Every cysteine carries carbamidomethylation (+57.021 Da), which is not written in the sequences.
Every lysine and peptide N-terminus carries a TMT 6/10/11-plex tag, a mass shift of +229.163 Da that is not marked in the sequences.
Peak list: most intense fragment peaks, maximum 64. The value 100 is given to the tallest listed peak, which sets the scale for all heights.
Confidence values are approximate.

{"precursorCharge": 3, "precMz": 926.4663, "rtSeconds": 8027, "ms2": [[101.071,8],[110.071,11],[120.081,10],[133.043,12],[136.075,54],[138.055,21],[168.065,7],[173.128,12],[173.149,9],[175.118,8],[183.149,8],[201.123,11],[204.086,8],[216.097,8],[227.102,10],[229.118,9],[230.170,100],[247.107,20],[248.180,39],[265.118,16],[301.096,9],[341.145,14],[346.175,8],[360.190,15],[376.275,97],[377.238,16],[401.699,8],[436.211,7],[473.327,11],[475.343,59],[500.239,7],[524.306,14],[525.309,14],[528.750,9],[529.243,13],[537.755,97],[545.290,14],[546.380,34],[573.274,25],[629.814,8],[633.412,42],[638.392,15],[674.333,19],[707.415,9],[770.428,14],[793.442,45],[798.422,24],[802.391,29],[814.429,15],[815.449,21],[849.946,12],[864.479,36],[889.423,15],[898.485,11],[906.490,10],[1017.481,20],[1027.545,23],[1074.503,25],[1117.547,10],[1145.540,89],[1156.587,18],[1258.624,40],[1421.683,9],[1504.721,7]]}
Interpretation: WEEQSQGAIYTVEYACSAVK - confident
Calculated monoisotopic mass: 2776.3784 Da
Mass error: -0.5 ppm
Bonds covered: 17 of 19
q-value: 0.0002
From protein: BLOC-1-related complex subunit 8 (Borcs8, Q9D6Y4)
Measured neutral mass: 2776.377 Da
Residues the ladder does not order: W1-E2, T11-V12
Fragment annotation: 230.17: cleaved tag; 376.28: y1; 1145.54: b8; 475.34: y2; 136.08: Imm-Y; 793.44: y5; 633.41: y4; 1258.62: b9; 864.48: y6; 546.38: y3; 802.39: b4; 1074.50: b7; 1027.55: y7; 1017.48: b6; 247.11: YT-H2O internal; 674.33: b3; 1156.59: y8; 265.12: YT internal; 889.42: b5; 545.29: b2; 133.04: Imm-C(cam); 173.13: TV-CO internal; 201.12: TV internal; 1117.55: a8; 229.12: VE internal; 1421.68: b10; 101.07: Imm-Q; 216.10: QS internal; 1504.72: b11-H2O

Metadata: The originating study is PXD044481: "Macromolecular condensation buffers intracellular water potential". Sampled organism(s): Mus musculus. Conditions of this sample: material: primary lung fibroblasts; tmt channels: control, hypoosmotic, hyperosmotic, low temperature, high temperature (duplicates) mixed in one run. The protease used was trypsin. Peptides were fragmented with HCD and the spectra were recorded on Q Exactive.